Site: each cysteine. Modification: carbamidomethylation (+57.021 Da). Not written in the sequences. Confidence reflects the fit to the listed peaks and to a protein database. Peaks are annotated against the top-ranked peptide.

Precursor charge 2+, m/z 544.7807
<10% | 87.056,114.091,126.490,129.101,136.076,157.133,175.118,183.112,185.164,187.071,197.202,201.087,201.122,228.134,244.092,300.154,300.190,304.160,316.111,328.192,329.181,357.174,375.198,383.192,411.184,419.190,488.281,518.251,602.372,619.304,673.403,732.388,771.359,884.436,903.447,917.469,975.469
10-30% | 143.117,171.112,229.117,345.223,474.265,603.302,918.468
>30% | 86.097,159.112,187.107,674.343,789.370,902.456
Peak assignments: [(175.118, "y1"), (345.223, "y3"), (474.265, "y4"), (603.302, "y5"), (674.343, "y6"), (789.370, "y7"), (902.456, "y8"), (187.107, "b2"), (300.190, "b3"), (328.192, "y3-NH3"), (771.359, "y7-H2O"), (884.436, "y8-H2O"), (159.112, "a2"), (143.117, "int GI-CO"), (171.112, "int GI"), (187.071, "int DA"), (201.087, "int AE"), (201.122, "int LD-CO"), (229.117, "int LD"), (300.154, "int LDA"), (316.111, "int DAE"), (86.097, "immonium L/I")]
Assignment: SVLDAEEGIR (very high, 99%)
PTMs: none | Molecular formula: C45H77N13O18 | Theoretical neutral mass: 1087.5510 Da | Matched intensity: 83% | Measured neutral mass: 1087.547 Da | Stretches of unproven order: S1-V2, G8-I9

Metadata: This one is from Sordaria macrospora. The protein sample was treated with trypsin for digestion.